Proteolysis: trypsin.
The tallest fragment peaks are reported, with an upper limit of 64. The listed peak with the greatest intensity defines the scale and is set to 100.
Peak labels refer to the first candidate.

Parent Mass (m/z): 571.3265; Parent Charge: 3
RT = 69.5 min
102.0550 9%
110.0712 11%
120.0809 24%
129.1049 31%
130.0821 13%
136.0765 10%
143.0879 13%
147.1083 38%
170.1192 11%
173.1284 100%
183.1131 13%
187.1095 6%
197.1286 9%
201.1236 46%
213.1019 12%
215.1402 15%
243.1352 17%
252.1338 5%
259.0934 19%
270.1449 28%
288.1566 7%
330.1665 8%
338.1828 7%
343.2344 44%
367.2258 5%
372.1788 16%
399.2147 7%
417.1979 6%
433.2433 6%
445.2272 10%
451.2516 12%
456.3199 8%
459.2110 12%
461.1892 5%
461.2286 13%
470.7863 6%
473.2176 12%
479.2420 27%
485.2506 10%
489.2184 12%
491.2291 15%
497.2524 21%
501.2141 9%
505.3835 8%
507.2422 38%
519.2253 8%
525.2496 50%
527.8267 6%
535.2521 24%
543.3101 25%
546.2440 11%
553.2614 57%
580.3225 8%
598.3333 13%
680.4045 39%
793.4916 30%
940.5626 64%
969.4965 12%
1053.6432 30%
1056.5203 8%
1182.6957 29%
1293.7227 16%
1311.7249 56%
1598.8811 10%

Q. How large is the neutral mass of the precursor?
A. Result 1710.958 Da; calc: (m/z − 1.00728) × 3.

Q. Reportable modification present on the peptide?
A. None.

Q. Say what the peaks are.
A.
| m/z | ion |
|---|---|
| 343.2344 | y3 +PVK |
| 456.3199 | y4 +L |
| 680.4045 | y6 +HS |
| 793.4916 | y7 +L |
| 940.5626 | y8 +F |
| 470.7863 | y8(2+) |
| 1053.6432 | y9 +I |
| 1182.6957 | y10 +E |
| 1311.7249 | y11 +E |
| 1598.8811 | y14 +SSI |
| 201.1236 | b2 +IS |
| 288.1566 | b3 +S |
| 1293.7227 | y11-H2O |
| 183.1131 | b2-H2O |
| 270.1449 | b3-H2O |
| 173.1284 | a2 |
| 197.1286 | internal-PV |
| 215.1402 | internal-IE-CO |
| 243.1352 | internal-IE |
| 259.0934 | internal-EE |
| 330.1665 | internal-SIE |
| 338.1828 | internal-LHS |
| 372.1788 | internal-IEE |
| 417.1979 | internal-SSIE |
| 459.2110 | internal-SIEE |
| 485.2506 | internal-FLHS |
| 102.0550 | imm. E |
| 110.0712 | imm. H |
| 120.0809 | imm. F |

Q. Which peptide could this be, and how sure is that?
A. ISSIEEIFLHSLPVK
Chance of being right: 0.99

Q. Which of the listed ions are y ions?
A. y3, y4, y6, y7, y8, y9, y10, y11 and y14.

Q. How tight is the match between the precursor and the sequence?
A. The m/z should be 571.3258 in theory, so the error is +1.2 ppm.

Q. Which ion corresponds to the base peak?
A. The ion observed at m/z 173.1284 is a2. It represents the first 2 residues (IS), charge 1+, minus CO.